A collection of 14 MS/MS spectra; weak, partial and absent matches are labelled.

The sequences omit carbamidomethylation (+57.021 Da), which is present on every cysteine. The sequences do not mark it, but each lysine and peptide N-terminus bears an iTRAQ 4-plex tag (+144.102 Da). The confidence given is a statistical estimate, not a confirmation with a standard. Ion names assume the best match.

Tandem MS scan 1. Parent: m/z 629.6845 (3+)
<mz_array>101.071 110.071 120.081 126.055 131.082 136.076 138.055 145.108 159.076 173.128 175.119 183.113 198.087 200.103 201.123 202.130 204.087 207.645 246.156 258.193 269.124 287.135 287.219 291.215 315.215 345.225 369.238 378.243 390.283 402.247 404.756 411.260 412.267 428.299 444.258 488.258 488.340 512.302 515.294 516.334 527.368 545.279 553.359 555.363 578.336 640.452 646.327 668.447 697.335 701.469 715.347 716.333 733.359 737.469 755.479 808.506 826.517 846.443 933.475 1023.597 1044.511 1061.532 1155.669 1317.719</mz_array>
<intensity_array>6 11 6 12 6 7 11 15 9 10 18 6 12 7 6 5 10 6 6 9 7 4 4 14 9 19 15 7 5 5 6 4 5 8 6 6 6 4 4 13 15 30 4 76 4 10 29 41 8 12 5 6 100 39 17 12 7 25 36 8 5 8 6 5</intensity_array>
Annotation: 175.119 [y1 +R] | 246.156 [y2 +A] | 488.258 [y4 +NQ] | 545.279 [y5 +G] | 646.327 [y6 +T] | 733.359 [y7 +S] | 846.443 [y8 +I] | 933.475 [y9 +S] | 1061.532 [y10 +Q] | 258.193 [b1 +I] | 345.225 [b2 +S] | 555.363 [b4 +PL] | 668.447 [b5 +L] | 755.479 [b6 +S] | 826.517 [b7 +A] | 715.347 [y7-H2O] | 716.333 [y7-NH3] | 1044.511 [y10-NH3] | 737.469 [b6-H2O] | 808.506 [b7-H2O] | 1023.597 [b9-H2O] | 527.368 [a4] | 640.452 [a5] | 131.082 [int(SA-CO)] | 159.076 [int(SA)] | 173.128 [int(LS-CO)] | 183.113 [int(LS-H2O)] | 200.103 [int(AQ)] | 201.123 [int(LS)] | 269.124 [int(SAQ-H2O)] | 287.135 [int(SAQ)] | 411.260 [int(SPLL)] | 101.071 [imm(Q)] | 145.108 [cleaved tag]
ID: ISPLLSAQSISTGNQAR
Est. probability: 99%
Mods: only the fixed ones; Backbone bonds with an ion: 14 of 16; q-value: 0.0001; Neutral mass: 1886.032 Da

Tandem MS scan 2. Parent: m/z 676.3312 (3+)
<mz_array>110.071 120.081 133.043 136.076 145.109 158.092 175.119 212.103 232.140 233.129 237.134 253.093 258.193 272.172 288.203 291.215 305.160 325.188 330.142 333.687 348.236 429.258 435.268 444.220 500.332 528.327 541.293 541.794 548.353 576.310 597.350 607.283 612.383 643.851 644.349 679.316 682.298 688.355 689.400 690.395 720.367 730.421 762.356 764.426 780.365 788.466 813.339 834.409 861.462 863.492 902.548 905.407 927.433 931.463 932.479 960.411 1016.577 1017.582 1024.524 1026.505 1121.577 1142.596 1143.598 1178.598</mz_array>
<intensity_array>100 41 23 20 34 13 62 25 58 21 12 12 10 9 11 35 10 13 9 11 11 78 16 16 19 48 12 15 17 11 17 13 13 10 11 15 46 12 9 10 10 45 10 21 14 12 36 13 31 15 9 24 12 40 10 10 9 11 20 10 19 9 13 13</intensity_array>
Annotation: 175.119 [y1 +R] | 288.203 [y2 +I] | 730.421 [y6] | 861.462 [y7 +M] | 1024.524 [y8 +Y] | 1121.577 [y9 +P] | 1178.598 [y10 +G] | 258.193 [b1 +L] | 429.258 [b3 +GN] | 528.327 [b4 +V] | 688.355 [b5 +C] | 905.407 [b7 +CG] | 158.092 [y1-NH3] | 500.332 [a4] | 330.142 [int(SQN)] | 133.043 [imm(C(cam))] | 136.076 [imm(Y)] | 145.109 [cleaved tag]
ID: LGNVCCGPYMSQNLIR with an M+1 precursor
Est. probability: 99%
Mods: only the fixed ones; Backbone bonds with an ion: 11 of 15; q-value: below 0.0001; Neutral mass: 2025.972 Da (M+1 peak)

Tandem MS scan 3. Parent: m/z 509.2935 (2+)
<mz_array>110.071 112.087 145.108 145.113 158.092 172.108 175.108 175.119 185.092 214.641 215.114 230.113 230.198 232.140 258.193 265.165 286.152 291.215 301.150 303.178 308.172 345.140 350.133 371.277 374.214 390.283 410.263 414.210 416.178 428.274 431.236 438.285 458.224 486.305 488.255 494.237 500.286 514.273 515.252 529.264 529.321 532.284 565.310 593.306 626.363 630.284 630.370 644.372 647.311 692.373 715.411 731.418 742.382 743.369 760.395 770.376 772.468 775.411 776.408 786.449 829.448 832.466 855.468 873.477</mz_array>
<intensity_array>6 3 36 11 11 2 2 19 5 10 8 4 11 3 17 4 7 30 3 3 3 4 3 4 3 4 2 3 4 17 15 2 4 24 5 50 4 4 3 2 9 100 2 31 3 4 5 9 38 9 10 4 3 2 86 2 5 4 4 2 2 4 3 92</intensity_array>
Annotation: 175.119 [y1 +R] | 232.140 [y2 +G] | 303.178 [y3 +A] | 374.214 [y4 +A] | 431.236 [y5 +G] | 532.284 [y6 +T] | 647.311 [y7 +D] | 760.395 [y8 +L] | 258.193 [b1 +I] | 371.277 [b2 +L] | 486.305 [b3 +D] | 644.372 [b5 +TG] | 715.411 [b6 +A] | 786.449 [b7 +A] | 158.092 [y1-NH3] | 215.114 [y2-NH3] | 286.152 [y3-NH3] | 414.210 [y5-NH3] | 514.273 [y6-H2O] | 515.252 [y6-NH3] | 630.284 [y7-NH3] | 742.382 [y8-H2O] | 743.369 [y8-NH3] | 626.363 [b5-H2O] | 230.198 [a1] | 500.286 [precursor-H2O^2+] | 230.113 [int(TGA)] | 301.150 [int(TGAA)] | 345.140 [int(DTGA)] | 112.087 [imm(R-NH3)] | 145.108 [cleaved tag]
ID: ILDTGAAGR
Est. probability: 99%
Mods: only the fixed ones; Backbone bonds with an ion: 8 of 8; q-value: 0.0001; Neutral mass: 1016.572 Da

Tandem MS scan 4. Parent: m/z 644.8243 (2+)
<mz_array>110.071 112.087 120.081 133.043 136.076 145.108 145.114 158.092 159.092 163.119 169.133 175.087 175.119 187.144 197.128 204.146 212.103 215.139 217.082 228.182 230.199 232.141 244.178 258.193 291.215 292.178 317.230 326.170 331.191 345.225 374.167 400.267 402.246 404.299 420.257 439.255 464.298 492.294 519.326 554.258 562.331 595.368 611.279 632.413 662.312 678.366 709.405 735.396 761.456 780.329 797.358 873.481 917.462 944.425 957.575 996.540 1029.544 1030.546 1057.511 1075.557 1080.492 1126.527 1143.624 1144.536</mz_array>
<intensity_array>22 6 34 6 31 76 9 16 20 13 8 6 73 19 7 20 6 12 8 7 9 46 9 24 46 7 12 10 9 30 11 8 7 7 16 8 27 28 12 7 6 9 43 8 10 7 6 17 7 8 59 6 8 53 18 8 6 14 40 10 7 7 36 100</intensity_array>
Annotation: 175.119 [y1 +R] | 554.258 [y4 +YSE] | 611.279 [y5 +G] | 797.358 [y6 +W] | 944.425 [y7 +F] | 1057.511 [y8 +L] | 232.141 [b1 +S] | 345.225 [b2 +L] | 492.294 [b3 +F] | 678.366 [b4 +W] | 735.396 [b5 +G] | 158.092 [y1-NH3] | 374.167 [y3-NH3] | 780.329 [y6-NH3] | 204.146 [a1] | 317.230 [a2] | 464.298 [a3] | 217.082 [int(SE)] | 112.087 [imm(R-NH3)] | 120.081 [imm(F)] | 136.076 [imm(Y)] | 159.092 [imm(W)] | 145.108 [cleaved tag]
ID: SLFWGYSER
Est. probability: 99%
Mods: only the fixed ones; Backbone bonds with an ion: 6 of 8; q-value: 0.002; Neutral mass: 1287.634 Da

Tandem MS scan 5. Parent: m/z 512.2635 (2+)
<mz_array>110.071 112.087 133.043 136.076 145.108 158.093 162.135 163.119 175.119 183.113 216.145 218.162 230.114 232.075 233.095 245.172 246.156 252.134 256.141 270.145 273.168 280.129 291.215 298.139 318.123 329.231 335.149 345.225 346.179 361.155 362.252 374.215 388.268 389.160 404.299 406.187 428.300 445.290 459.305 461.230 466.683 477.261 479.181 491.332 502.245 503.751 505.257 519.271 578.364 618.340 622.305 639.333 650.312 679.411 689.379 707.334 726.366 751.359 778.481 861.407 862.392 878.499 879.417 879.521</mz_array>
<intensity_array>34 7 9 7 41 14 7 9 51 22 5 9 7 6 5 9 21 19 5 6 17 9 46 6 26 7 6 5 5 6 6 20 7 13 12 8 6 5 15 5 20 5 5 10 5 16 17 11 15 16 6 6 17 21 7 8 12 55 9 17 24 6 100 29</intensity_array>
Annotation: 175.119 [y1 +R] | 335.149 [y2 +C] | 406.187 [y3 +A] | 519.271 [y4 +L] | 650.312 [y5 +M] | 751.359 [y6 +T] | 273.168 [b1 +Q] | 374.215 [b2 +T] | 505.257 [b3 +M] | 618.340 [b4 +L] | 689.379 [b5 +A] | 158.093 [y1-NH3] | 318.123 [y2-NH3] | 389.160 [y3-NH3] | 502.245 [y4-NH3] | 245.172 [a1] | 477.261 [a3] | 503.751 [precursor-NH3^2+] | 346.179 [int(TML)] | 112.087 [imm(R-NH3)] | 133.043 [imm(C(cam))] | 145.108 [cleaved tag]
ID: QTMLACR
Est. probability: 99%
Mods: only the fixed ones; Backbone bonds with an ion: 6 of 6; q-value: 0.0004; Neutral mass: 1022.512 Da

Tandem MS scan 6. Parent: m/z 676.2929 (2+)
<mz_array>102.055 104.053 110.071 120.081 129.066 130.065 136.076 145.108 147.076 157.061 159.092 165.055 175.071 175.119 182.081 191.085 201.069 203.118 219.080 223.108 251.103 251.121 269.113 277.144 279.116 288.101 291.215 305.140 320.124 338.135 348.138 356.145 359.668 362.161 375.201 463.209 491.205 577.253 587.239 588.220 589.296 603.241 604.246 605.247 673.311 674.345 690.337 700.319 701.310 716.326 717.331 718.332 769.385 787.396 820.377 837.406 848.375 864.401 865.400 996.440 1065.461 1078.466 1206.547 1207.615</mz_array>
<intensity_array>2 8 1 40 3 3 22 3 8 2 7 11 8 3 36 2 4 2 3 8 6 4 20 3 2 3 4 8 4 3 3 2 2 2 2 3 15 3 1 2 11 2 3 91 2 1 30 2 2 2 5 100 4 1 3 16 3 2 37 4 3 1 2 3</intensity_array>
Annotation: 182.081 [y1 +Y] | 269.113 [y2 +S] | 356.145 [y3 +S] | 305.140 [b1 +C] | 362.161 [b2 +G] | 491.205 [b3 +E] | 605.247 [b4 +N] | 718.332 [b5 +L] | 865.400 [b6 +F] | 996.440 [b7 +M] | 251.103 [y2-H2O] | 338.135 [y3-H2O] | 587.239 [b4-H2O] | 588.220 [b4-NH3] | 700.319 [b5-H2O] | 701.310 [b5-NH3] | 848.375 [b6-NH3] | 1065.461 [b8-H2O] | 277.144 [a1] | 463.209 [a3] | 577.253 [a4] | 690.337 [a5] | 837.406 [a6] | 147.076 [int(SS-CO)] | 157.061 [int(SS-H2O)] | 175.071 [int(SS)] | 191.085 [int(MS-CO)] | 201.069 [int(MS-H2O)] | 219.080 [int(MS)] | 251.121 [int(FM-CO)] | 279.116 [int(FM)] | 375.201 [int(NLF)] | 102.055 [imm(E)] | 104.053 [imm(M)] | 120.081 [imm(F)] | 136.076 [imm(Y)] | 145.108 [cleaved tag]
ID: CGENLFMSSY
Est. probability: 99%
Mods: only the fixed ones; Backbone bonds with an ion: 9 of 9; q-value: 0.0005; Neutral mass: 1350.571 Da

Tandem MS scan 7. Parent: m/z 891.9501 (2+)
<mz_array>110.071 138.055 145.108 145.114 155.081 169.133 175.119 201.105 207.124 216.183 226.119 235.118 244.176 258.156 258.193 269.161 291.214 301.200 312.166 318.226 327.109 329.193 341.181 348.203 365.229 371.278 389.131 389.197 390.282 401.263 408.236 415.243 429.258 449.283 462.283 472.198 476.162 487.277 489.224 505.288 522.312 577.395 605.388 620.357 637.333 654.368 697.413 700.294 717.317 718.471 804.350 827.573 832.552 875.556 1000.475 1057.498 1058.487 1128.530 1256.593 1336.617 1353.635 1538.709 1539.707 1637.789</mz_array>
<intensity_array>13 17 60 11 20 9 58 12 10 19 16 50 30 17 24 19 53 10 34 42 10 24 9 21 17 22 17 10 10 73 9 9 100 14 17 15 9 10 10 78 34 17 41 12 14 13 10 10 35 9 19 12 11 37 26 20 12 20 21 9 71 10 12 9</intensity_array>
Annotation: 175.119 [y1 +R] | 329.193 [y3 +PG] | 489.224 [y4 +C] | 717.317 [y6 +PM] | 804.350 [y7 +S] | 1000.475 [y9 +PV] | 1057.498 [y10 +G] | 1128.530 [y11 +A] | 1256.593 [y13 +GA] | 1353.635 [y14 +P] | 1538.709 [y16 +GQ] | 244.176 [b1 +V] | 301.200 [b2 +G] | 429.258 [b3 +Q] | 654.368 [b6 +PGA] | 312.166 [y3-NH3] | 472.198 [y4-NH3] | 700.294 [y6-NH3] | 1336.617 [y14-NH3] | 216.183 [a1] | 401.263 [a3] | 155.081 [int(PG)] | 226.119 [int(QP)] | 341.181 [int(GPVS)] | 389.131 [int(PMC)] | 476.162 [int(SPMC)] | 145.108 [cleaved tag] | 1539.707 [y16 13C]
ID: VGQPGAAGPVSPMCPGR with an M+1 precursor
Est. probability: 99%
Mods: only the fixed ones; Backbone bonds with an ion: 12 of 16; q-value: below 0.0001; Neutral mass: 1781.886 Da (M+1 peak)

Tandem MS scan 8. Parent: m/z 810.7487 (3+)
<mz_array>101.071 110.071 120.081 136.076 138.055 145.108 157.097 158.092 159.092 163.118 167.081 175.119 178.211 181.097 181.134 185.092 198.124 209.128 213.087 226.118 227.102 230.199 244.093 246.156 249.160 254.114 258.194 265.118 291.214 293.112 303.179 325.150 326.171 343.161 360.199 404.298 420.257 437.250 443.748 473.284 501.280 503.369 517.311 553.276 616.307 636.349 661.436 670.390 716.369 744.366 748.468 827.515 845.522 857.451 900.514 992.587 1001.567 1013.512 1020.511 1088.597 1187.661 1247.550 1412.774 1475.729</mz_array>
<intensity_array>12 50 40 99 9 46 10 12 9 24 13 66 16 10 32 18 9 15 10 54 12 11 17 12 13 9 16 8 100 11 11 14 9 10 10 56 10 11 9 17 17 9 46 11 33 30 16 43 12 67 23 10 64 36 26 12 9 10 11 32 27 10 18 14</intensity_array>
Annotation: 175.119 [y1 +R] | 246.156 [b1 +T] | 360.199 [b2 +N] | 473.284 [b3 +L] | 636.349 [b4 +Y] | 443.748 [b6^2+ +IH] | 158.092 [y1-NH3] | 326.171 [int(PDL)] | 101.071 [imm(Q)] | 110.071 [imm(H)] | 136.076 [imm(Y)] | 145.108 [cleaved tag]
ID: TNLYIHPAPDLATEEVSQMR with an M+1 precursor
Est. probability: 25%
Next best: anything else 75%
Neutral mass: 2429.224 Da (M+1 peak)

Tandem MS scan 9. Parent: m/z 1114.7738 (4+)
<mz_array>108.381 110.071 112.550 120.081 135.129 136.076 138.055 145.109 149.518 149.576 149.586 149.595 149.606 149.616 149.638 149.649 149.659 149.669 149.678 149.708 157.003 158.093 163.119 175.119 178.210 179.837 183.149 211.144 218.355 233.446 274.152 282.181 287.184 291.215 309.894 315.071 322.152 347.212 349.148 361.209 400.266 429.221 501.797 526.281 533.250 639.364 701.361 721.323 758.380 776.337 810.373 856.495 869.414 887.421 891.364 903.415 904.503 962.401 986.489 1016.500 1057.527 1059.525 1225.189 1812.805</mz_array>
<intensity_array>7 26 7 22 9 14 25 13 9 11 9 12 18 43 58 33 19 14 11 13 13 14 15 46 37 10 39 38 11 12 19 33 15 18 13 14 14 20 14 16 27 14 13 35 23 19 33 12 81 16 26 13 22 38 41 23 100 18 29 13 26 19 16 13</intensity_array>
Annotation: 175.119 [y1 +R] | 701.361 [y6] | 758.380 [y7 +G] | 887.421 [y8 +E] | 986.489 [y9 +V] | 1057.527 [y10 +A] | 274.152 [b1 +E] | 533.250 [b3 +MQ] | 776.337 [b5 +EN] | 891.364 [b6 +D] | 962.401 [b7 +A] | 158.093 [y1-NH3] | 869.414 [y8-H2O] | 282.181 [int(PLA)] | 110.071 [imm(H)] | 120.081 [imm(F)] | 136.076 [imm(Y)] | 145.109 [cleaved tag]
ID: EMQENDASM(ox)QNVVFDYLHATAFQGTPLAQAVEGPSENVR with an M+2 precursor
Est. probability: 50%
Next best: EMQENDASM(ox)QN(deam)VVFDYLHATAFQGTPLAQAVEGPSENVR with an M+1 precursor 15%; EMQENDASMQNVVFDYLHATAFQGTP(ox)LAQAVEGPSENVR with an M+2 precursor 5%; anything else 30%
Neutral mass: 4455.066 Da (M+2 peak)

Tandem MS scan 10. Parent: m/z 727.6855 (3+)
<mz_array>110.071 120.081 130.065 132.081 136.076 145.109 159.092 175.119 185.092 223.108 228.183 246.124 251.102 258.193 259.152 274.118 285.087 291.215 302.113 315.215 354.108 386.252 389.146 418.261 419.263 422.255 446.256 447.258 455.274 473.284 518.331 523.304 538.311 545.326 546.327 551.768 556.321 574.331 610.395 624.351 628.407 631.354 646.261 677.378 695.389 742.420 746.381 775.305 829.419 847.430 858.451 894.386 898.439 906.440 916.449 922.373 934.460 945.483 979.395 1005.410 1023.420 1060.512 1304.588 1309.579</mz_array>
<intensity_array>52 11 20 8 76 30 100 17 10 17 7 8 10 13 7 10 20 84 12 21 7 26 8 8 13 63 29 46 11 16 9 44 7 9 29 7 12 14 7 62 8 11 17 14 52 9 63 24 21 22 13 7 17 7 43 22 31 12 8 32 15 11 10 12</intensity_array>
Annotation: 291.215 [y1 +K] | 422.255 [y2 +M] | 523.304 [y3 +T] | 624.351 [y4 +T] | 695.389 [y5 +A] | 858.451 [y6 +Y] | 945.483 [y7 +S] | 1060.512 [y8 +D] | 258.193 [b1 +L] | 386.252 [b2 +Q] | 473.284 [b3 +S] | 574.331 [b4 +T] | 631.354 [b5 +G] | 746.381 [b6 +D] | 847.430 [b7 +T] | 934.460 [b8 +S] | 677.378 [y5-H2O] | 455.274 [b3-H2O] | 556.321 [b4-H2O] | 829.419 [b7-H2O] | 916.449 [b8-H2O] | 1304.588 [b11-H2O] | 223.108 [int(SY-CO)] | 246.124 [int(SW-CO)] | 251.102 [int(SY)] | 274.118 [int(SW)] | 302.113 [int(WD)] | 389.146 [int(SWD)] | 136.076 [imm(Y)] | 159.092 [imm(W)] | 145.109 [cleaved tag]
ID: LQSTGDTSWDSYATTMK with an M+1 precursor
Est. probability: 99%
Mods: only the fixed ones; Backbone bonds with an ion: 16 of 16; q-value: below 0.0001; Neutral mass: 2180.035 Da (M+1 peak)

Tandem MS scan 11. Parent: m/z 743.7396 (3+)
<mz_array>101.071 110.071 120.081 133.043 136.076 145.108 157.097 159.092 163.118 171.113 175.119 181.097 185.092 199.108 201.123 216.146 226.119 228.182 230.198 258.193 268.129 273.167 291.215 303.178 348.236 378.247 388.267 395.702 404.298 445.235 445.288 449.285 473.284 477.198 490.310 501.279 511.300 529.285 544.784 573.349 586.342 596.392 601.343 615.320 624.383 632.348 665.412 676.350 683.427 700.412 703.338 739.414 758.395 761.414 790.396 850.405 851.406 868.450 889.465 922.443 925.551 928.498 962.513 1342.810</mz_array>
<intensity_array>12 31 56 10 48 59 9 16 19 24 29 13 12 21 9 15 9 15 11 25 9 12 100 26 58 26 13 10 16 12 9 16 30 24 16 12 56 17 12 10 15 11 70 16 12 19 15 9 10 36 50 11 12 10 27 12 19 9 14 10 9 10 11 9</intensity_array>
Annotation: 291.215 [y1 +K] | 378.247 [y2 +S] | 449.285 [y3 +A] | 586.342 [y4 +H] | 758.395 [y6 +GD] | 928.498 [y8 +AV] | 273.167 [b1 +Q] | 529.285 [b3 +QQ] | 676.350 [b4 +F] | 790.396 [b5 +N] | 889.465 [b6 +V] | 101.071 [imm(Q)] | 110.071 [imm(H)] | 120.081 [imm(F)] | 145.108 [cleaved tag]
ID: QQQFNVQALVAVGDHASK with an M+1 precursor
Est. probability: 99%
Mods: only the fixed ones; Backbone bonds with an ion: 11 of 17; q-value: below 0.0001; Neutral mass: 2228.197 Da (M+1 peak)

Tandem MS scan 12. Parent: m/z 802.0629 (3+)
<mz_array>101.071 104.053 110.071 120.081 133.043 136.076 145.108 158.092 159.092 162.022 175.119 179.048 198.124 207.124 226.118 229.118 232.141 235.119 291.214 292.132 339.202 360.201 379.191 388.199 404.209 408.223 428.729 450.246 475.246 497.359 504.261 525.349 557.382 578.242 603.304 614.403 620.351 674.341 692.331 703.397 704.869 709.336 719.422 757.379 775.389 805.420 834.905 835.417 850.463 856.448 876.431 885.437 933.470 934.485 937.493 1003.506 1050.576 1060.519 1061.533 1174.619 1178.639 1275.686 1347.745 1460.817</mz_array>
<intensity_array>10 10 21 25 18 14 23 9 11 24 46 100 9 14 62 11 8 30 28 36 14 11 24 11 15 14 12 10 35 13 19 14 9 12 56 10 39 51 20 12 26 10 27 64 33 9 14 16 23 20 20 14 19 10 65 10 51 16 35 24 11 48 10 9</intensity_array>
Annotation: 179.048 [y1 +C] | 292.132 [y2 +L] | 232.141 [b1 +S] | 360.201 [b2 +Q] | 692.331 [b6] | 805.420 [b7 +L] | 933.470 [b8 +Q] | 1061.533 [b9 +Q] | 1174.619 [b10 +L] | 704.869 [b12^2+ +PH] | 834.905 [b14^2+ +ME] | 885.437 [b15^2+ +T] | 876.431 [b15-H2O^2+] | 339.202 [int(QLP)] | 709.336 [int(PHMETL)] | 101.071 [imm(Q)] | 104.053 [imm(M)] | 110.071 [imm(H)] | 133.043 [imm(C(cam))] | 145.108 [cleaved tag]
ID: SQSTGSLQQLPHMETLMVLC
Est. probability: 99%
Mods: only the fixed ones; Backbone bonds with an ion: 12 of 19; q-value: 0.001; Neutral mass: 2403.167 Da

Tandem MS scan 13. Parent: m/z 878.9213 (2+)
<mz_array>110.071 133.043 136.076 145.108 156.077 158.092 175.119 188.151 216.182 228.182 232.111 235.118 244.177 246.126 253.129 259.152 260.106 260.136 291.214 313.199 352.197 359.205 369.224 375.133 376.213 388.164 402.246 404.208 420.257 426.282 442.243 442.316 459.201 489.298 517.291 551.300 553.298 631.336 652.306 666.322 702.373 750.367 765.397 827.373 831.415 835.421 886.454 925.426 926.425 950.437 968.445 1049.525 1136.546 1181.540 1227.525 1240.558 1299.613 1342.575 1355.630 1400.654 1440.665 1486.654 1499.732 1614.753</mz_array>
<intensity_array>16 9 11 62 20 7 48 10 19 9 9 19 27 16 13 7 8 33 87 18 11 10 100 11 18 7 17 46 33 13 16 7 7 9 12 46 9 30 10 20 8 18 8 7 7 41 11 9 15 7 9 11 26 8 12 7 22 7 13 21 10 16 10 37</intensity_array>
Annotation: 291.214 [y1 +K] | 420.257 [y2 +E] | 551.300 [y3 +M] | 666.322 [y4 +D] | 765.397 [y5 +V] | 925.426 [y6 +C] | 244.177 [b1 +V] | 404.208 [b2 +C] | 517.291 [b3 +I] | 631.336 [b4 +N] | 702.373 [b5 +A] | 831.415 [b6 +E] | 402.246 [y2-H2O] | 216.182 [a1] | 376.213 [a2] | 489.298 [a3] | 375.133 [int(CVD)] | 388.164 [int(CIN)] | 459.201 [int(CINA)] | 133.043 [imm(C(cam))] | 145.108 [cleaved tag] | 926.425 [y6 13C]
ID: VCINAECVDMEK with an M+1 precursor
Est. probability: 99%
Mods: only the fixed ones; Backbone bonds with an ion: 11 of 11; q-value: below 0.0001; Neutral mass: 1755.828 Da (M+1 peak)

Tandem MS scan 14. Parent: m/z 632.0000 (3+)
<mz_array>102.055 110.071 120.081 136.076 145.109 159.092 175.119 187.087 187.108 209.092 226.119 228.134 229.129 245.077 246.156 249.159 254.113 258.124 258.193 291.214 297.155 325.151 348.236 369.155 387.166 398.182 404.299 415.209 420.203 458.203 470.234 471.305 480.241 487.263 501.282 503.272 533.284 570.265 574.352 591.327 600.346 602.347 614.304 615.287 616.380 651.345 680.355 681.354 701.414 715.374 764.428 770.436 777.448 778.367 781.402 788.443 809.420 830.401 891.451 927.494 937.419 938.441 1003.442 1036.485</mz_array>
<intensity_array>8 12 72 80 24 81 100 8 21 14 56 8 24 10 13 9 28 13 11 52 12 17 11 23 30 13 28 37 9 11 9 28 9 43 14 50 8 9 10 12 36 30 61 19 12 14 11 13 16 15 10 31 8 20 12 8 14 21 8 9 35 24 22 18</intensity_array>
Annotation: 175.119 [y1 +R] | 487.263 [y4 +PSQ] | 600.346 [y5 +L] | 715.374 [y6 +D] | 830.401 [y7 +N(deam)] | 258.193 [b1 +L] | 471.305 [b4 +VGG] | 602.347 [b5 +M] | 701.414 [b6 +V] | 788.443 [b7 +S] | 470.234 [y4-NH3] | 770.436 [b7-H2O] | 574.352 [a5] | 136.076 [imm(Y)] | 145.109 [cleaved tag]
ID: LVGGMVSYLN(deam)DLPSQR
Est. probability: 90%
Mods: deamidation on N10; Backbone bonds with an ion: 10 of 15; Neutral mass: 1892.978 Da

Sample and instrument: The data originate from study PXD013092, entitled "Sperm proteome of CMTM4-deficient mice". Biological source: Mus musculus. The sample: material: sperm; itraq mix: Cmtm4 knockout and wild type. Digestion of the proteins employed trypsin. What were the spectra measured on? Q Exactive.